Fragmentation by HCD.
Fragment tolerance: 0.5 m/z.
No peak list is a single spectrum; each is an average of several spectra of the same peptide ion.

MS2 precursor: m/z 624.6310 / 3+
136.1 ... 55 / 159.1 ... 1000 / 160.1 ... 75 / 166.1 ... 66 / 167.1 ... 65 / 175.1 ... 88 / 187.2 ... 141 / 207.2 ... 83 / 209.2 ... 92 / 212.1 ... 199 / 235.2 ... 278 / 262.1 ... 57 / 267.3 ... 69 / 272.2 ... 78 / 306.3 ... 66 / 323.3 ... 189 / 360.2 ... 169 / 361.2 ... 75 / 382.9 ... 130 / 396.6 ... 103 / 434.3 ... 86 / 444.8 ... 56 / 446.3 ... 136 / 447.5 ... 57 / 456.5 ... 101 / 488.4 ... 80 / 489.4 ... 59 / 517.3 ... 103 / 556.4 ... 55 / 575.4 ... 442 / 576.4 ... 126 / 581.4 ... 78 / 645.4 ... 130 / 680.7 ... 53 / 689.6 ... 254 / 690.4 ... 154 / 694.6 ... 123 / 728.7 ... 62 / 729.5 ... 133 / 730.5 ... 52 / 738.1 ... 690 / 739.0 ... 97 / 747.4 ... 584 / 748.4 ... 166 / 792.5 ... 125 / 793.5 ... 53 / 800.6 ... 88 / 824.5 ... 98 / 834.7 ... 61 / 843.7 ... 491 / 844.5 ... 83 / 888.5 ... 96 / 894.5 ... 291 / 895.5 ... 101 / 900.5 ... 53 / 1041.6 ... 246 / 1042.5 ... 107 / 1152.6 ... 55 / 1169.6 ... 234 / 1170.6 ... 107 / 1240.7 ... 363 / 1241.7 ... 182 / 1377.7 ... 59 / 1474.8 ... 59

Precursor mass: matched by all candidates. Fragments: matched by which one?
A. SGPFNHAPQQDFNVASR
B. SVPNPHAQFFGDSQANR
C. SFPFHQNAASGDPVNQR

Choice B (SVPNPHAQFFGDSQANR). Ion matches (b and y): 4 for A, 19 for B and 4 for C.

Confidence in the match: high, 99%
Peak identities: 159.1 a2, 175.1 y1, 187.2 b2, 272.2 y2-NH3, 360.2 y3, 488.4 y4, 575.4 y5, 576.4 y5 isotope, 689.6 y12++, 690.4 y6, 738.1 y13++, 747.4 y7, 748.4 y7 isotope, 792.5 b15++, 843.7 y15++, 894.5 y8, 895.5 y8 isotope, 1041.6 y9, 1042.5 y9 isotope, 1152.6 y10-NH3, 1169.6 y10, 1170.6 y10 isotope, 1240.7 y11, 1241.7 y11 isotope, 1377.7 y12, 1474.8 y13